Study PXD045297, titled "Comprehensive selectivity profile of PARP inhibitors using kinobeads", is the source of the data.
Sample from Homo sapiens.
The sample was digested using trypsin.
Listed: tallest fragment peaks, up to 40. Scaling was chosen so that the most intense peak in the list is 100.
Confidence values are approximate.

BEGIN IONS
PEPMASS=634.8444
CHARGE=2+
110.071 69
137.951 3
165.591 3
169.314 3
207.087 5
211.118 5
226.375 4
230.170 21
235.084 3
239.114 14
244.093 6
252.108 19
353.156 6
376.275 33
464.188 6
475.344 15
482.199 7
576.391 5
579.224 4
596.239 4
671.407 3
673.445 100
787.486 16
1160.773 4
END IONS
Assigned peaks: y1+ +K(+229.16) 376.28; y2+ +V 475.34; y3+ +T 576.39; y4+ +P 673.45; y5+ +N 787.49; b2+ +NE 244.09; b4+ +TH 482.20; b5+ +N 596.24; b4-H2O+ 464.19; internal TH-CO 211.12; internal TH 239.11; internal HN 252.11; internal THN 353.16; immonium H 110.07; cleaved tag 230.17
Proposed sequence: NETHNPTVK(+229.16)
Chance of being right: 99%
Modified residues: a TMT 6/10/11-plex tag on K9
Elemental formula: C51[13C]4H90N15[15N]O18
Backbone bonds with an ion: 6 of 8
Protein match: Hepatocyte growth factor receptor (MET, P08581)
Species: Homo sapiens
Measured neutral mass: 1267.674 Da